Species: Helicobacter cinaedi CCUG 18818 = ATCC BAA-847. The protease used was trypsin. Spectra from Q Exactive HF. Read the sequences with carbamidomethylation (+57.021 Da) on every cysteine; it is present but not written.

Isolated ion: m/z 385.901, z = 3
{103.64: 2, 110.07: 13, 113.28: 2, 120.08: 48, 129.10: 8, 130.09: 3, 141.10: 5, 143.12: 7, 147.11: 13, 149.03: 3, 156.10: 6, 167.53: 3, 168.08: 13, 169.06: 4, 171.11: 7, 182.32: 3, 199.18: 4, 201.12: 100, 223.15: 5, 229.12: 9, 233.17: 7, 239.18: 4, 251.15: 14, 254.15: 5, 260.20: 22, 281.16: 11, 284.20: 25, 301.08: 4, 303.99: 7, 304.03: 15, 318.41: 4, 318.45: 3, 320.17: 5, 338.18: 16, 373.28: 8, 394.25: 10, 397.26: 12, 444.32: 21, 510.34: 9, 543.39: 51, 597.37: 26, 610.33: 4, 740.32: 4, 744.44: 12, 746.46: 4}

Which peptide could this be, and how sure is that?
QGILFSLHLK, secure, 99%

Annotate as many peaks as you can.
- 120.08: immonium F
- 597.37: y5
- 284.20: internal GIL
- 260.20: y2
- 338.18: internal SLH
- 110.07: immonium H
- 168.08: b2-H2O
- 147.11: y1
- 397.26: y3
- 744.44: y6
- 281.16: b3-H2O
- 394.25: b4-H2O
- 510.34: y4
- 129.10: y1-H2O
- 320.17: internal SLH-H2O
- 169.06: b2-NH3
- 130.09: y1-NH3

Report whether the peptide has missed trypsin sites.
The peptide contains none.

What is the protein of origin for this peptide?
Isocitrate dehydrogenase [NADP] (HCBAA847_2314, A0AAI8MQD2), residues 242 to 251; it is shared, with other genes numbering 1.